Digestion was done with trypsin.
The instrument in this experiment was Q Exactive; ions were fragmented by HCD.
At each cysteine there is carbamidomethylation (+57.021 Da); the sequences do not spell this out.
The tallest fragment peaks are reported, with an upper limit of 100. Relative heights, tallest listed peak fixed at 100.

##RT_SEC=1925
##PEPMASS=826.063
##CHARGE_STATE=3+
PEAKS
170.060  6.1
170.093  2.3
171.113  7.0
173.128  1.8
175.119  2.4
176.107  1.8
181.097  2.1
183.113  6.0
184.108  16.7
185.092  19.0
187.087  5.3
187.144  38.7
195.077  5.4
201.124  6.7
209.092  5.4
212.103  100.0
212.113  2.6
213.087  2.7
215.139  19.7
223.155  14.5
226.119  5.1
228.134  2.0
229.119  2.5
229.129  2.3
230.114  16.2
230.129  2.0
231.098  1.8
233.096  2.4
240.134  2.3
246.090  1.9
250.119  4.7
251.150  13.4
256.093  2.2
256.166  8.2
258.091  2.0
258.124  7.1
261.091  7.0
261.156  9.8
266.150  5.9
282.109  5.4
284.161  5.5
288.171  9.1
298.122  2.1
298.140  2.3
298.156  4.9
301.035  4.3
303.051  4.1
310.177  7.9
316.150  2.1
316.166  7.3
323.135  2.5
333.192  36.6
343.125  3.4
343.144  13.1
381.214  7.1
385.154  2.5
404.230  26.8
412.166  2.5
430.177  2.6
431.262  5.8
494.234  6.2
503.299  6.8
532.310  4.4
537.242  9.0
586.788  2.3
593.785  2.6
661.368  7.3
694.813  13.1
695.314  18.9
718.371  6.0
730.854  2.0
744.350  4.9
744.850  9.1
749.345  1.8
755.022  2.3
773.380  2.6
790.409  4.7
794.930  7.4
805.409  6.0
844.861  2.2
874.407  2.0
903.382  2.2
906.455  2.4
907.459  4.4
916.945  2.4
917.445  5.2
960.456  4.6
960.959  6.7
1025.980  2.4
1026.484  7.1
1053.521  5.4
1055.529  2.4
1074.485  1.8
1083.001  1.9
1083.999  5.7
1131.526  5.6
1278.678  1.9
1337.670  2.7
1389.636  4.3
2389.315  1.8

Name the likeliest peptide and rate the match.
LTPNMSTWRPCDQVESAVAWK, 99%

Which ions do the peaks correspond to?
187.14 [a2], 215.14 [b2], 298.14 [int. VES-18], 316.15 [int. VES], 316.17 [y2-17], 333.19 [y2], 343.14 [int. PNM], 404.23 [y3], 430.18 [int. PNMS], 503.30 [y4], 661.37 [y6], 773.38 [y13^2], 790.41 [y7], 916.95 [y15^2], 917.45 [y15^2 M+1], 960.46 [y16^2], 960.96 [y16^2 M+1], 1025.98 [y17^2], 1074.49 [y18-17^2], 1083.00 [y18^2], 1131.53 [y19^2], 1389.64 [y12]
Likely also present: HIQDQHAQDISDVISASDPSVFTSGETGLNK/4 at m/z 824.90, with 251.15 [b2], 261.16 [y2], 431.26 [y4], 494.23 [b4], 532.31 [y5], 718.37 [y7], 805.41 [y8], 906.46 [y9], 1053.52 [y10]